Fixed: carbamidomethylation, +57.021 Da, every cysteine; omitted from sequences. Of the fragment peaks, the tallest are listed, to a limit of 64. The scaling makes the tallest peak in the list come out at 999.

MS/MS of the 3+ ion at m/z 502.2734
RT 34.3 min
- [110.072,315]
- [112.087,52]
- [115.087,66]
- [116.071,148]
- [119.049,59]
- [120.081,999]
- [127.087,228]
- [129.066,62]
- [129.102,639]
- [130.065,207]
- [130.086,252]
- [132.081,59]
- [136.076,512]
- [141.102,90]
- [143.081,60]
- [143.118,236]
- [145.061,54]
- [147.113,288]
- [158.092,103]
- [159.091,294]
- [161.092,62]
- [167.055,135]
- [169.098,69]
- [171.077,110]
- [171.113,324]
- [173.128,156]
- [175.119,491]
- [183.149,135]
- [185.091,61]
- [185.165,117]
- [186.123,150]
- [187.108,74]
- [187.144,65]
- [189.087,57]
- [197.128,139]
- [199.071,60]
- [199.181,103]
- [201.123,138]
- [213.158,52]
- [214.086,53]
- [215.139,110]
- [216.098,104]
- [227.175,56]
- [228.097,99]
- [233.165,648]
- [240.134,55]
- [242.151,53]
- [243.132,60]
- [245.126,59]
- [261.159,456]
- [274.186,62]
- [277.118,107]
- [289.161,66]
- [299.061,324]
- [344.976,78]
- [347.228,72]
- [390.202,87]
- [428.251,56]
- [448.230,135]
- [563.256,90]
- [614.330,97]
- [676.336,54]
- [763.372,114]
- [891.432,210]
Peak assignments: y1 147.113, y3 347.228, y5^2+ 289.161, b2 186.123, b4 428.251, b5 614.330, y1-H2O 129.102, y1-NH3 130.086, b2-NH3 169.098, b3-H2O^2+ 141.102, imm. W 159.091
Possible peptides:
#1 KGLEWVNTTESLK - 90%
Modifications: none; Calculated monoisotopic mass: 1503.7933 Da; Mass error: +3.4 ppm; Bonds covered: 6 of 12; Order not shown by the fragments: K1-G2, L3-E4, V6-T8, T9-E10, S11-L12

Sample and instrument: The peptides result from digestion with trypsin. The fragments were produced by HCD.